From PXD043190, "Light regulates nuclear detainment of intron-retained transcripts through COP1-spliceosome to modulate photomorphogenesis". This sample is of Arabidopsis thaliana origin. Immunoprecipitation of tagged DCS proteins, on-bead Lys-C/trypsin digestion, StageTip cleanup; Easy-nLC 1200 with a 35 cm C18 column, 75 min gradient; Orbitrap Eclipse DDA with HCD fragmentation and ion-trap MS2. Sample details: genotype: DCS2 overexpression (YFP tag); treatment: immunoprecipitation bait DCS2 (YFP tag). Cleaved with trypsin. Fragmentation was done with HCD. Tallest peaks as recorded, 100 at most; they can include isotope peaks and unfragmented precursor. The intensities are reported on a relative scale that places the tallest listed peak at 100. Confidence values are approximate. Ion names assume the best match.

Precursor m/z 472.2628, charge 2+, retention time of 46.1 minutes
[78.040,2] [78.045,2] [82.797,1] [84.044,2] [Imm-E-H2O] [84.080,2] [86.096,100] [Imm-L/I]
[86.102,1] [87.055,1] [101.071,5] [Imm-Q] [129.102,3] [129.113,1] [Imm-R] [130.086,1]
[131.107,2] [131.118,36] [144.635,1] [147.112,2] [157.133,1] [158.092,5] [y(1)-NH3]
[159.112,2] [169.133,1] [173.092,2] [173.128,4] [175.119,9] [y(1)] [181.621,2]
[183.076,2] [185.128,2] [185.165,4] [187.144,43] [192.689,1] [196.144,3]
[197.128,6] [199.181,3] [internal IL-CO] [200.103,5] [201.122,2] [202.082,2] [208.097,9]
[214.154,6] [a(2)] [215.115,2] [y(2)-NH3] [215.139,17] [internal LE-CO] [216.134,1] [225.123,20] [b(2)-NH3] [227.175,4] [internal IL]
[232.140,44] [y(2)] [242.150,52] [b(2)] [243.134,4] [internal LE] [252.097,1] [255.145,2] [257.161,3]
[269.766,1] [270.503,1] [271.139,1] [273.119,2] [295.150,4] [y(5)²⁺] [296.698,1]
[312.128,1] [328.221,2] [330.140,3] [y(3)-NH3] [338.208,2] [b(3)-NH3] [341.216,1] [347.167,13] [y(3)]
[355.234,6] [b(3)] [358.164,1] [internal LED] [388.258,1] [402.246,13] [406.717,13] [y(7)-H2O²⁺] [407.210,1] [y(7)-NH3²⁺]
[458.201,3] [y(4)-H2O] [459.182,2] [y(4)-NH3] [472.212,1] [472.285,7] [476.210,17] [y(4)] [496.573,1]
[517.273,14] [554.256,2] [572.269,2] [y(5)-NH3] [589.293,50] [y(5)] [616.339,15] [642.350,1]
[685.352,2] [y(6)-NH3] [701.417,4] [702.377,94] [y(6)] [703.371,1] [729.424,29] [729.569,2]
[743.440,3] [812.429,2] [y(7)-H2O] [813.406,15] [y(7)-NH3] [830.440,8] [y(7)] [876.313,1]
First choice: LQILEDGR
Estimated confidence: confident
Close rivals: nothing close
Chemical formula: C40H70N12O14
Theoretical neutral mass: 942.5134 Da
Error: -2.5 ppm
Matched intensity: 66%
Bonds covered: 7 of 7
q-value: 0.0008
Residues whose order the peaks leave open: none